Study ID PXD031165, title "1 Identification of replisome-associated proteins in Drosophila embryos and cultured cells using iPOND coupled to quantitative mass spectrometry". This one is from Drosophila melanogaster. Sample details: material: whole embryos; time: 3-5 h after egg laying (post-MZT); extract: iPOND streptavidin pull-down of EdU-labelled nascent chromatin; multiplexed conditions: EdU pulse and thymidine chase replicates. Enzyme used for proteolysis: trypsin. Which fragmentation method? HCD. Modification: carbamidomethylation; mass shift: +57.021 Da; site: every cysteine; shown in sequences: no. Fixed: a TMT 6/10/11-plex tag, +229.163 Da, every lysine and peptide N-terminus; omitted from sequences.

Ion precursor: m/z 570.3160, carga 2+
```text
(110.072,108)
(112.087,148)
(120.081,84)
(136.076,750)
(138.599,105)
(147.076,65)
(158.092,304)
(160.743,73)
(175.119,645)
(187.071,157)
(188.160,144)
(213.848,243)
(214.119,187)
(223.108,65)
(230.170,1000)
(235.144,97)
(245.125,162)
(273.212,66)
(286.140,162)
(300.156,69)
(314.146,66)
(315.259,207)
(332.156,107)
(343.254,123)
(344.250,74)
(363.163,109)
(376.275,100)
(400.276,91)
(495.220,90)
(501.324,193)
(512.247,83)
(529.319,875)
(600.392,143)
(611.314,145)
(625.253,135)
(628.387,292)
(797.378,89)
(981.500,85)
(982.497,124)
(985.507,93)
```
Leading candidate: LGEVYSSR
Posterior probability: 0.99
Modified residues: only the fixed ones; Monoisotopic mass: 1138.6185 Da; Precursor mass error: -0.9 ppm; Bonds covered: 5 of 7; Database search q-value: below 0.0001; Protein: Uncharacterized protein CG4951 (CG4951, A1A708); Protein positions: 381-388; Protein's organism: Drosophila melanogaster; Order not shown by the fragments: Y5-S7
Ions assigned: imm(R-NH3) 112.087, imm(Y) 136.076, y1-NH3 158.092, y1 175.119, internal GE 187.071, whole tag 230.170, y2-NH3 245.125, internal GEV 286.140, a1 315.259, y3-NH3 332.156, b1 343.254, b2 400.276, y4-NH3 495.220, a3 501.324, y4 512.247, b3 529.319, a4 600.392, y5 611.314, b4 628.387, y7 797.378